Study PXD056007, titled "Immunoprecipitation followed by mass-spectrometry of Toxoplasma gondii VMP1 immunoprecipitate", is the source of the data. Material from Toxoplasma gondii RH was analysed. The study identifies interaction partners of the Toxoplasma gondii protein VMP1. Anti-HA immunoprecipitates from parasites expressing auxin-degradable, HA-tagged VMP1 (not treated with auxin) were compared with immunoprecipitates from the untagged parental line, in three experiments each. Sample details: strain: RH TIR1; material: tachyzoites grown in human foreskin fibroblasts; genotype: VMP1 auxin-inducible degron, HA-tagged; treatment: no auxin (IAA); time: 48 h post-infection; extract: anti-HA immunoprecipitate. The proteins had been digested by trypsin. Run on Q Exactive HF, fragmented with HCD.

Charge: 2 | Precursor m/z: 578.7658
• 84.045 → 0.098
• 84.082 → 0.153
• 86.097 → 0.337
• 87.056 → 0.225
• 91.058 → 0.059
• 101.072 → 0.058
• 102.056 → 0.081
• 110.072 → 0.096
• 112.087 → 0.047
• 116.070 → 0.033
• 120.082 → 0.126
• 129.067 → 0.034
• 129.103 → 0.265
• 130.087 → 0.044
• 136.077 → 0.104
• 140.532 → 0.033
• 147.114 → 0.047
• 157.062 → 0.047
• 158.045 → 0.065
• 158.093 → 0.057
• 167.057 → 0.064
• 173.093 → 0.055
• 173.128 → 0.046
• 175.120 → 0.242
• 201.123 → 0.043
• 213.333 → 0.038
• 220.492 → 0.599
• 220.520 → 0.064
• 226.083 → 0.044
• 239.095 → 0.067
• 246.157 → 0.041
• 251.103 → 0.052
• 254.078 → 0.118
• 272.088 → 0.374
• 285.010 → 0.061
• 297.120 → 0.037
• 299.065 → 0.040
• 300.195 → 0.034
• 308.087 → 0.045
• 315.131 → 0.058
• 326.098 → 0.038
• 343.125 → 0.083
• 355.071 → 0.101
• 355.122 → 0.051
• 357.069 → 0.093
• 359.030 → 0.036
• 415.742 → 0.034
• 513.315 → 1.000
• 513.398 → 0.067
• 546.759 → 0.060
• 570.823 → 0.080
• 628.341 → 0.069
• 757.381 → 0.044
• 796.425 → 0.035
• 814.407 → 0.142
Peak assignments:
- 175.120: y1
- 246.157: y2
- 513.315: y5
- 628.341: y6
- 757.381: y7
- 814.407: y8
- 158.045: b1
- 272.088: b2
- 343.125: b3
- 158.093: y1-NH3
- 254.078: b2-H2O
- 326.098: b3-NH3
- 315.131: a3
- 101.072: internal AG-CO
- 129.067: internal AG
- 84.045: immonium E-H2O
- 86.097: immonium L/I
- 87.056: immonium N
- 102.056: immonium E
- 112.087: immonium R-NH3
Candidate: (fo)-ENAGEDPGLAR
Estimated confidence: fairly high
Modifications: formylation on the N-terminus | Formula: C46H73N15O20 | Calculated mass: 1155.5156 Da | Precursor mass error: +1.2 ppm | Bond coverage: 8 of 10 | Source protein: Dermcidin (DCD, P81605) | Species: Homo sapiens | Precursor neutral mass: 1155.517 Da